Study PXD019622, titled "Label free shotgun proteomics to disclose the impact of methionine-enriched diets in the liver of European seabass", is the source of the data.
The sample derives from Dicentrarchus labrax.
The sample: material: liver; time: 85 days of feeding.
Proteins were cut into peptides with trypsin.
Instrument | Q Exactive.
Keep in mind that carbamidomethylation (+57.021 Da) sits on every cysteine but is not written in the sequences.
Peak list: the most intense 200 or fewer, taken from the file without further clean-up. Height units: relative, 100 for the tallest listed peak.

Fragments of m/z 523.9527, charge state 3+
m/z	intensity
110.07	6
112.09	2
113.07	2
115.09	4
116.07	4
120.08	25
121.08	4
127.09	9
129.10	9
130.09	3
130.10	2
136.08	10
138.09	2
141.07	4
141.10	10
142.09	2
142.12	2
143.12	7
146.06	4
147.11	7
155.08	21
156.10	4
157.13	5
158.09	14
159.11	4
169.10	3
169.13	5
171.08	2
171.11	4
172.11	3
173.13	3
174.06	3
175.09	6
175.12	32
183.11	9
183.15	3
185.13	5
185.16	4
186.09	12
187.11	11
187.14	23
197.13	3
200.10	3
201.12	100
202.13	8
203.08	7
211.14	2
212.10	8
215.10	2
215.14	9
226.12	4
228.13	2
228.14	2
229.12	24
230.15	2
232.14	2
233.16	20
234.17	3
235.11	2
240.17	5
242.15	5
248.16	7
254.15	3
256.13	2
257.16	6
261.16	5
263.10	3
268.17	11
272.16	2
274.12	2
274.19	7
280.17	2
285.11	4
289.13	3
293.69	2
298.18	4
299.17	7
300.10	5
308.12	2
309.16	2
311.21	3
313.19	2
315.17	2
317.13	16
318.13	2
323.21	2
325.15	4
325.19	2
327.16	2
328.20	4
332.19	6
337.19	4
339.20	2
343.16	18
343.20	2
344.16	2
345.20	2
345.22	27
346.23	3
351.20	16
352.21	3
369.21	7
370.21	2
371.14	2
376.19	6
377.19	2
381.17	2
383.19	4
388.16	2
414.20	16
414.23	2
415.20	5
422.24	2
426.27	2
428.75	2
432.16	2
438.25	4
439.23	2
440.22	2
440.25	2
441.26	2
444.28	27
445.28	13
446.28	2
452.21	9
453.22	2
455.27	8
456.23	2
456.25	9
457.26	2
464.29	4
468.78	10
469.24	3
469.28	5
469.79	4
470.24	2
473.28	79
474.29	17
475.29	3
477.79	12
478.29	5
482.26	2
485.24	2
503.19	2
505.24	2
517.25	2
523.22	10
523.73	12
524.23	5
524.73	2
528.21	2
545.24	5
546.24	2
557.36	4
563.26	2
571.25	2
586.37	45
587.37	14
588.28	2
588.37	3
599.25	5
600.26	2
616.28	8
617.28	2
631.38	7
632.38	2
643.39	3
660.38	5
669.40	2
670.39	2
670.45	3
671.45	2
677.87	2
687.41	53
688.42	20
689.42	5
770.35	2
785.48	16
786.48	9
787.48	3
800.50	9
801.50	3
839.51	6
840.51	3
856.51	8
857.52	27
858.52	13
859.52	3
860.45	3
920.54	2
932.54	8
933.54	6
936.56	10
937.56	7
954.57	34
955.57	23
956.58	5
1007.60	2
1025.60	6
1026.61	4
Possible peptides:
1. DLNAMAPGLTIQAVR	0.99
Modifications: none
Formula: C67H116N20O21S
Monoisotopic mass: 1568.8345 Da
Mass error: +1.2 ppm
Cleavages seen: 13 of 14
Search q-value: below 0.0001
Source protein: Erlin-1 (erlin1, A0A8C4DJ37)
Position in protein: 157-171
Taxon: Dicentrarchus labrax
Precursor neutral mass: 1568.836 Da
Fragment assignments: 201.12 a2, 473.28 y4, 687.41 y6, 586.37 y5, 954.57 y9, 175.12 y1, 345.22 y3, 857.52 y8, 229.12 b2, 187.14 int LT-CO, 955.57 y9 M+1, 155.08 int PG, 688.42 y6 M+1, 343.16 b3, 474.29 y4 M+1, 317.13 int NAM, 414.20 b4, 587.37 y5 M+1, 158.09 y1-NH3, 858.52 y8 M+1, 477.79 y9++, 186.09 int NA, 268.17 int PGL, 936.56 y9-H2O, 141.10 int AP-CO, 468.78 y9-H2O++, 800.50 y7, 456.25 y4-NH3, 215.14 int LT, 127.09 int PG-CO, 202.13 a2 M+1, 616.28 b6, 455.27 y4-H2O, 203.08 int AM, 369.21 int PGLT, 937.56 y9-H2O M+1, 299.17 int LNA, 274.19 y2, 143.12 int GL-CO, 175.09 int AM-CO, 1025.60 y10, 839.51 y8-H2O, 257.16 y2-NH3, 469.28 y9-H2O++ M+1, 242.15 int IQ, 956.58 y9 M+2, 689.42 y6 M+2, 599.25 b6-NH3, 545.24 b5, 415.20 b4 M+1, 478.29 y9++ M+1, 226.12 int APG, 328.20 y3-NH3, 469.79 y9-H2O++ M+2, 171.11 int GL, 1026.61 y10 M+1, 325.15 b3-H2O, 200.10 int QA, 859.52 y8 M+2, 197.13 int LT-H2O, 346.23 y3 M+1, 172.11 int QA-CO, 169.10 int AP, 475.29 y4 M+2, 801.50 y7 M+1, 254.15 int GLT-H2O, 840.51 y8-H2O M+1, 588.37 y5 M+2, 617.28 b6 M+1, 293.69 y5++, 670.39 y6-NH3, 325.19 int TIQ-H2O, 770.35 b8, 344.16 b3 M+1, 343.20 int TIQ, 112.09 imm. R-NH3, 272.16 int GLT, 669.40 y6-H2O, 517.25 a5, 388.16 int NAMA, 313.19 int IQA, 457.26 y4-NH3 M+1, 228.13 int LN, 318.13 int NAM M+1, 1007.60 y10-H2O, 339.20 int APGL, 528.21 b5-NH3, 274.12 int AMA, 370.21 int PGLT M+1, 600.26 b6-NH3 M+1, 588.28 a6, 546.24 b5 M+1, 315.17 a3
Further peaks fit a co-eluting peptide: IFDLLPVTK/2 at m/z 523.32, with 147.11 y1, 248.16 y2, 261.16 b2, 376.19 b3, 444.28 y4, 557.36 y5, 670.45 y6, 785.48 y7, 932.54 y8